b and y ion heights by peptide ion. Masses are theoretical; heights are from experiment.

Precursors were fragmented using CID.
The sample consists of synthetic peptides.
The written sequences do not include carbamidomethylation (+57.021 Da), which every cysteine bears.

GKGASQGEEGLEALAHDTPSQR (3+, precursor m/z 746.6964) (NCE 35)
314.182 <4> b_4
401.214 <3> b_5
420.702 <18> y_7 2+
456.220 <9> y_8 2+
487.262 <20> y_4
512.762 <7> y_9 2+
529.273 <6> b_6
548.281 <11> y_10 2+
572.267 <3> b_12 2+
586.294 <2> b_7
588.310 <50> y_5
607.786 <7> b_13 2+
612.802 <5> y_11 2+
669.344 <2> y_12 2+
697.855 <10> y_13 2+
699.847 <4> b_15 2+
703.337 <30> y_6
715.337 <5> b_8
762.376 <10> y_14 2+
768.376 <15> b_16 2+
825.890 <39> b_17 2+
826.897 <17> y_15 2+
840.396 <37> y_7
844.380 <6> b_9
855.408 <51> y_16 2+
876.413 <19> b_18 2+
901.401 <2> b_10
911.433 <33> y_8
919.437 <13> y_17 2+
962.953 <53> y_18 2+
968.456 <4> b_20 2+
998.472 <18> y_19 2+
1014.485 <4> b_11
1024.517 <8> y_9
1026.983 <100> y_20 2+
1032.485 <4> b_21 2+
1095.554 <5> y_10
1143.528 <5> b_12
1214.565 <3> b_13
1224.597 <3> y_11
1327.649 <3> b_14
1337.681 <2> y_12
1398.686 <10> b_15

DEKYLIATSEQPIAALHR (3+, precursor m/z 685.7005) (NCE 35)
245.077 <1> b_2
312.178 <5> y_2
373.172 <3> b_3
389.240 <21> y_7 2+
425.262 <9> y_3
453.269 <4> y_8 2+
467.748 <3> b_8 2+
496.299 <15> y_4
517.791 <10> y_9 2+
536.235 <7> b_4
561.307 <8> y_10 2+
567.336 <32> y_5
575.785 <2> b_10 2+
611.831 <14> y_11 2+
639.814 <3> b_11 2+
647.349 <70> y_12 2+
649.319 <16> b_5
680.420 <5> y_6
703.891 <17> y_13 2+
744.883 <4> b_13 2+
760.433 <26> y_14 2+
762.403 <26> b_6
777.473 <100> y_7
780.401 <5> b_14 2+
815.920 <3> b_15 2+
833.440 <17> b_7
841.965 <36> y_15 2+
872.462 <2> b_16 2+
905.532 <14> y_8
934.488 <8> b_8
940.991 <8> b_17 2+
1021.520 <3> b_9
1034.574 <5> y_9
1121.606 <2> y_10
1150.563 <6> b_10
1278.621 <9> b_11

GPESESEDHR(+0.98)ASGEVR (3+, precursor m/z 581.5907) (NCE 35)
175.119 <1> y_1
274.187 <33> y_2
284.124 <24> b_3
371.156 <8> b_4
388.206 <3> y_7 2+
403.230 <2> y_3
456.736 <17> y_8 2+
460.251 <16> y_4
484.683 <3> b_9 2+
500.199 <15> b_5
514.249 <19> y_9 2+
547.283 <37> y_5
563.226 <40> b_10 2+
587.231 <1> b_6
598.744 <8> b_11 2+
618.321 <36> y_6
622.287 <58> y_11 2+
642.260 <6> b_12 2+
686.808 <26> y_12 2+
716.273 <4> b_7
730.324 <100> y_13 2+
735.292 <18> b_14 2+
775.406 <5> y_7
794.845 <89> y_14 2+
831.300 <5> b_8
968.359 <3> b_9

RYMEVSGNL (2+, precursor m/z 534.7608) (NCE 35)
246.145 <7> y_2
303.166 <10> y_3
320.172 <2> b_2
383.681 <10> b_6 2+
390.198 <51> y_4
412.192 <3> b_7 2+
451.212 <10> b_3
469.213 <46> b_8 2+
489.267 <14> y_5
580.255 <19> b_4
618.309 <7> y_6
679.323 <100> b_5
749.350 <2> y_7
766.355 <31> b_6
823.377 <17> b_7
937.420 <27> b_8

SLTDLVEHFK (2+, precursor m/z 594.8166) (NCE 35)
201.123 <17> b_2
294.181 <15> y_2
302.171 <6> b_3
330.179 <4> y_5 2+
386.721 <9> y_6 2+
417.198 <8> b_4
431.240 <24> y_3
444.235 <7> y_7 2+
494.759 <100> y_8 2+
530.282 <18> b_5
551.301 <11> y_9 2+
560.283 <41> y_4
629.350 <5> b_6
659.351 <41> y_5
758.393 <4> b_7
772.435 <24> y_6
887.462 <26> y_7
895.452 <11> b_8
988.510 <47> y_8
1042.520 <11> b_9

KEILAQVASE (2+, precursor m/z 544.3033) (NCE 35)
235.092 <64> y_2
258.145 <3> b_2
306.130 <32> y_3
371.229 <24> b_3
391.742 <5> b_7 2+
405.198 <41> y_4
427.261 <16> b_8 2+
470.777 <39> b_9 2+
484.313 <52> b_4
533.257 <47> y_5
555.350 <50> b_5
604.294 <37> y_6
683.409 <50> b_6
717.378 <17> y_7
782.477 <63> b_7
830.462 <3> y_8
853.514 <100> b_8
940.546 <47> b_9

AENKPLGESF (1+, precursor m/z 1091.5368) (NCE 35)
439.182 <1> y_4
443.225 <3> b_4
540.278 <2> b_5
649.319 <100> y_6
653.362 <16> b_6
710.383 <8> b_7
777.414 <18> y_7
839.426 <39> b_8
891.457 <53> y_8
926.458 <24> b_9
1020.500 <2> y_9

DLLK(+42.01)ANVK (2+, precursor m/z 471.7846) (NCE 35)
147.113 <6> y_1
229.118 <49> b_2
246.181 <4> y_2
301.187 <2> y_5 2+
342.202 <32> b_3
349.198 <2> b_6 2+
357.729 <100> y_6 2+
360.224 <16> y_3
398.732 <1> b_7 2+
414.271 <7> y_7 2+
431.261 <61> y_4
512.308 <30> b_4
583.345 <10> b_5
601.367 <98> y_5
697.388 <4> b_6
714.451 <79> y_6
796.456 <15> b_7
827.535 <2> y_7

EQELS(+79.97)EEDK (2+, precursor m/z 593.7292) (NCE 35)
258.108 <5> b_2
262.140 <12> y_2
387.151 <2> b_3
391.182 <10> y_3
465.179 <4> y_7 2+
500.235 <66> b_4
520.225 <13> y_4
529.208 <6> y_8 2+
687.223 <100> y_5
796.276 <2> b_6
800.307 <24> y_6
925.319 <3> b_7
929.350 <1> y_7
1040.346 <2> b_8

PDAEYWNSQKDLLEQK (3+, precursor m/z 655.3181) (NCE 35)
213.087 <6> b_2
275.171 <4> y_2
284.124 <6> b_3
404.214 <2> y_3
413.167 <7> b_4
517.298 <4> y_4
544.801 <5> y_9 2+
576.230 <7> b_5
601.822 <5> y_10 2+
630.382 <9> y_5
667.786 <8> b_11 2+
694.862 <13> y_11 2+
724.328 <3> b_12 2+
745.409 <10> y_6
762.309 <5> b_6
776.394 <51> y_12 2+
780.870 <2> b_13 2+
840.915 <25> y_13 2+
845.391 <7> b_14 2+
873.504 <6> y_7
876.352 <100> b_7
909.421 <4> b_15 2+
933.947 <72> y_15 2+
1001.563 <1> y_8
1088.595 <3> y_9
1091.443 <2> b_9
1202.638 <2> y_10

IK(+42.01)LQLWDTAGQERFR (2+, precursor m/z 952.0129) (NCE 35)
284.197 <7> b_2
322.187 <12> y_2
397.281 <15> b_3
432.228 <3> y_7 2+
470.269 <5> b_7 2+
478.288 <8> y_3
482.752 <14> y_8 2+
520.792 <1> b_8 2+
525.340 <17> b_4
540.265 <7> y_9 2+
556.311 <3> b_9 2+
607.331 <2> y_4
633.305 <5> y_10 2+
638.424 <13> b_5
648.851 <6> b_11 2+
689.847 <9> y_11 2+
735.390 <2> y_5
753.876 <13> y_12 2+
791.423 <7> b_13 2+
792.411 <13> y_6
810.418 <9> y_13 2+
824.503 <14> b_6
863.448 <19> y_7
864.957 <4> b_14 2+
895.471 <17> y_14 2+
939.530 <30> b_7
964.496 <100> y_8
1040.578 <3> b_8
1079.523 <5> y_9
1168.636 <2> b_10
1265.602 <6> y_10
1296.695 <3> b_11
1378.686 <1> y_11
1425.737 <4> b_12
1581.838 <6> b_13
1619.829 <4> y_13
1728.907 <10> b_14

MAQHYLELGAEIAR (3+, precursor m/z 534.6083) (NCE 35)
175.119 <2> y_1
244.645 <2> y_4 2+
246.156 <9> y_2
280.164 <5> y_5 2+
308.674 <6> y_6 2+
316.136 <2> b_5 2+
359.240 <35> y_3
365.216 <26> y_7 2+
372.679 <4> b_6 2+
429.738 <7> y_8 2+
437.200 <28> b_7 2+
468.202 <5> b_4
486.280 <6> y_9 2+
488.283 <52> y_4
493.742 <77> b_8 2+
522.253 <79> b_9 2+
557.771 <44> b_10 2+
559.320 <37> y_5
567.811 <2> y_10 2+
616.341 <100> y_6
622.292 <40> b_11 2+
631.266 <3> b_5
678.834 <11> b_12 2+
700.370 <4> y_12 2+
714.353 <7> b_13 2+
729.425 <18> y_7
735.889 <12> y_13 2+
744.350 <8> b_6
858.468 <6> y_8
873.392 <29> b_7
986.476 <7> b_8
1043.498 <4> b_9